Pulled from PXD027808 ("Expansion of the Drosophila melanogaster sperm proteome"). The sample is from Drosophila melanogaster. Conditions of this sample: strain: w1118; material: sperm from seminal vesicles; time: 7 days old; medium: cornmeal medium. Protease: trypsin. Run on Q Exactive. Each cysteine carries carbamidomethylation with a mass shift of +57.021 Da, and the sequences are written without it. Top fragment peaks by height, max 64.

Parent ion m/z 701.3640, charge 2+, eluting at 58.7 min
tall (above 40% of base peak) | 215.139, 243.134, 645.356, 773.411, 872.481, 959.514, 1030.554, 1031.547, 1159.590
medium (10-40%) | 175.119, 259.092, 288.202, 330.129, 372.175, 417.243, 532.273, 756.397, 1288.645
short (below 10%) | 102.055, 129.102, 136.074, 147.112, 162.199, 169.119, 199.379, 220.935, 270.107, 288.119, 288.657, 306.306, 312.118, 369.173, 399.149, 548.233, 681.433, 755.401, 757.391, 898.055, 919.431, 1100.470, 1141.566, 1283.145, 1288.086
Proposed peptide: IEEASVQIDELR
Estimated confidence: 99%
Competing matches: nothing close
PTMs: none; Elemental formula: C59H100N16O23; Calculated monoisotopic mass: 1400.7147 Da; Precursor mass error: -0.9 ppm; Intensity explained: 83%; Bonds covered: 11 of 11; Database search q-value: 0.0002
Labelled peaks: y1 (175.119); y2 (288.202); y3 (417.243); y4 (532.273); y5 (645.356); y6 (773.411); y7 (872.481); y8 (959.514); y9 (1030.554); y10 (1159.590); y11 (1288.645); b2 (243.134); b3 (372.175); y6-H2O (755.401); a2 (215.139); internal-EE (259.092); internal-EAS-H2O (270.107); internal-EAS (288.119); internal-EEA-H2O (312.118); internal-EEA (330.129); E immonium (102.055)